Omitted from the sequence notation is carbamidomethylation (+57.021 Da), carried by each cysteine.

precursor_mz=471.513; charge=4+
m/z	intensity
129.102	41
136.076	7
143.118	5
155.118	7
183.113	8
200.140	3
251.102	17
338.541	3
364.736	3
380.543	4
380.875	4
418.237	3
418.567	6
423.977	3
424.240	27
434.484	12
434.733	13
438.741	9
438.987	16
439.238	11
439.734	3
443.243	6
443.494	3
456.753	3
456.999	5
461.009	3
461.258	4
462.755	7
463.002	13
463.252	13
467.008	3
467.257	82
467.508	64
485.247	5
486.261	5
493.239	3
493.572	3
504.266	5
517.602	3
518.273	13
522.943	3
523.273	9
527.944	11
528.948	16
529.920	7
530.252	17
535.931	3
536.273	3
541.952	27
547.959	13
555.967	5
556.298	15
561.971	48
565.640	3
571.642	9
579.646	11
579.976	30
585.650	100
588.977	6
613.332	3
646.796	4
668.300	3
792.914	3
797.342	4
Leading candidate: KAVQADQERERQRRL (prob. 0.99)
Molecular formula: C76H135N31O25
Calculated mass: 1882.0245 Da
Share of listed intensity explained: 46%
Bonds covered: 7 of 14
Protein: Leucine-rich repeat-containing protein 59 (LRRC59, Q96AG4)
Taxon: Homo sapiens
Cleavage: one end was not made by the enzyme
Matched peaks: b2-NH3 (183.113), b2 (200.140), y7^3 (338.541), y5^2 (364.736), y9^3 (424.240), prec-H2O^4 (467.008), prec-NH3^4 (467.257), prec-NH3^4 iso1 (467.508), y11^3 (486.261), y12^3 (528.948), y13^3 (561.971), y14^3 (585.650), b6 (613.332), y12^2 (792.914)

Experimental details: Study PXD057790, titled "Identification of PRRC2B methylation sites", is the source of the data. Source species: Homo sapiens. Recorded for this sample: strain: HEK 293T; extract: chymotrypsin digest. For digestion, chymotrypsin was used. Acquisition: HCD on Q Exactive.